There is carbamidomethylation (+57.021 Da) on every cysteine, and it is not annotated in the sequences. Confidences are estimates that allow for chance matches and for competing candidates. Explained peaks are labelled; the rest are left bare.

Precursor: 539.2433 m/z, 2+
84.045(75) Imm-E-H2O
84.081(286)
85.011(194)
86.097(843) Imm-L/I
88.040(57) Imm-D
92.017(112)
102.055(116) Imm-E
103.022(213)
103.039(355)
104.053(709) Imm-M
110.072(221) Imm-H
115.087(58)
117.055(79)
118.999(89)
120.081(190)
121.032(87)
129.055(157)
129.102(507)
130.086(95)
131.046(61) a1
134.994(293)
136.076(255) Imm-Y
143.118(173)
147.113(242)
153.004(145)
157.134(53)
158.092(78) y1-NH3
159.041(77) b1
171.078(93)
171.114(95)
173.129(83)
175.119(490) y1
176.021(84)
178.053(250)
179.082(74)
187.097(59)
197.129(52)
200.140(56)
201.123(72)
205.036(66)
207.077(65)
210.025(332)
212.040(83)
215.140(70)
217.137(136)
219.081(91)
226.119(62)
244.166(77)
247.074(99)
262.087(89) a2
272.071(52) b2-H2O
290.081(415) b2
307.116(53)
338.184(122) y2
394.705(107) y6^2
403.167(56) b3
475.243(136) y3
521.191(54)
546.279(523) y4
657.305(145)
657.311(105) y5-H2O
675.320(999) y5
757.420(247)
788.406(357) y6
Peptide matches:
1) [+43.0058]-DMIEAHYR (0.80)
2) something unlisted (0.20)
Neutral mass: 1076.472 Da

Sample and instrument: The study covers Chlamydomonas reinhardtii and Saccharomyces cerevisiae. Sample conditions: material: cell lysate; medium: full medium with 2% glucose; extract: GFP-Trap co-immunoprecipitation, on-bead tryptic digest. Digested with trypsin. Acquisition was done on Q Exactive HF. The peak lists were processed by MaxQuant, which moves fragments of known charge to their 1+ m/z.